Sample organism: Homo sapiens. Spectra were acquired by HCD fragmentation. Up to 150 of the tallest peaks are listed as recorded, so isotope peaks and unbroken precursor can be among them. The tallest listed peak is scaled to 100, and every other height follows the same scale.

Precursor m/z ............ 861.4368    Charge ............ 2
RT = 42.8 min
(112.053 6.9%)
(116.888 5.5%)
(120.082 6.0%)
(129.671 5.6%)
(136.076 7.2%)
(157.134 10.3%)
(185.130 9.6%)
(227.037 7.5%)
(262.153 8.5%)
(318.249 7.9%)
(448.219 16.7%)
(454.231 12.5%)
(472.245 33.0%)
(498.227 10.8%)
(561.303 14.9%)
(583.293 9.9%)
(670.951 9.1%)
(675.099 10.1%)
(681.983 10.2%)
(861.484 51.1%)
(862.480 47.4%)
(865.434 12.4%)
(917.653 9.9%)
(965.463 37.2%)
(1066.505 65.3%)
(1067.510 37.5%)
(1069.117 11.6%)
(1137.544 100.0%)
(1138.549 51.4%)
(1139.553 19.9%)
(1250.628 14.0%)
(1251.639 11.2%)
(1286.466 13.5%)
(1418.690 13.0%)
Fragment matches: y11 1137.544; y10 1066.505; y11 13C 1138.549; y10 13C 1067.510; y9 965.463; b5 472.245; y11 13C2 1139.553; y4 448.219; y5 561.303; y12 1250.628; b5-H2O 454.231; y12 13C 1251.639; a2 157.134; b2 185.130; y2 262.153
Top candidate: ALADTIATTSTDIGESR 99%
Mods: none
Chemical formula: C70H120N20O30
Monoisotopic mass: 1720.8479 Da
Bond coverage: 8 of 16
Protein match: DmX-like protein 1 (DMXL1, Q9Y485)
Location: 1511-1527
Protein's organism: Homo sapiens
Order not shown by the fragments: A1-L2, A3-T5, T9-D12, G14-E15, S16-R17